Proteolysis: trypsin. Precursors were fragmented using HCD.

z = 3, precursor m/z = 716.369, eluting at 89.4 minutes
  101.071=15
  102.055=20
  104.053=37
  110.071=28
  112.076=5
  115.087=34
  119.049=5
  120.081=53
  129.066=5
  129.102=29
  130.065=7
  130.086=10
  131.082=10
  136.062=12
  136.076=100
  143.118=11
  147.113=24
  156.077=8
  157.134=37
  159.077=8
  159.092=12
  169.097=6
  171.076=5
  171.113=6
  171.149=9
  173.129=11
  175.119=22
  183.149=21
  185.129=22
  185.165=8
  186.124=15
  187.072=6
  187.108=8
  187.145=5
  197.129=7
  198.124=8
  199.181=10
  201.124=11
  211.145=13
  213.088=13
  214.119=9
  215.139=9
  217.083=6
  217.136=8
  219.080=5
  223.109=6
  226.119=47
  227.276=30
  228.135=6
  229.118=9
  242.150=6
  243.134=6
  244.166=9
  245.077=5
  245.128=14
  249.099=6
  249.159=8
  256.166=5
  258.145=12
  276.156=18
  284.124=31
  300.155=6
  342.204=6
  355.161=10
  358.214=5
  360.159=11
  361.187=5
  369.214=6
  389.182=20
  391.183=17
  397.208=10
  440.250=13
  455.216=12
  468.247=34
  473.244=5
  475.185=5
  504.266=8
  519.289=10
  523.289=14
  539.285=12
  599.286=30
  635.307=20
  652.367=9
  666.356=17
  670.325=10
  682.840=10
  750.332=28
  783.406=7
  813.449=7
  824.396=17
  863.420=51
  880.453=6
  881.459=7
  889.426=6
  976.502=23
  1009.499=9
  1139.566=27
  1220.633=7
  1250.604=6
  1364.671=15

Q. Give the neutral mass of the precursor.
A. 2146.085 Da, which is the difference m/z − 1.00728 multiplied by 3.

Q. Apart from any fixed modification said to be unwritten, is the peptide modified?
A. No, none.

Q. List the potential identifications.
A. IAPDALAMPQYILDMLDEK (fairly high, 90%)

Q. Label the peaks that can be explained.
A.
mz,ion
101.07,immonium Q
102.06,immonium E
104.05,immonium M
129.10,y1-H2O
130.09,y1-NH3
136.08,immonium Y
147.11,y1
157.13,a2
185.13,b2
256.17,internal-ALA
258.15,y2-H2O
276.16,y2
284.12,internal-APD
300.16,internal-DAL
342.20,internal-ILD
355.16,internal-APDA
360.16,internal-LDM
369.21,a4
389.18,internal-PQY
391.18,y3
397.21,b4
440.25,a5
468.25,b5
473.24,internal-ILDM
475.19,internal-DMLD
504.27,y4
599.29,internal-PDALAM
635.31,y5
652.37,b7
682.84,y11++
750.33,y6
783.41,b8
863.42,y7
880.45,b9
976.50,y8
1139.57,y9
1250.60,y10-NH3
1364.67,y11

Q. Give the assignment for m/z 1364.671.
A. The ion y11 gives the peak at m/z 1364.671; it corresponds to the last 11 residues (PQYILDMLDEK), charge 1+.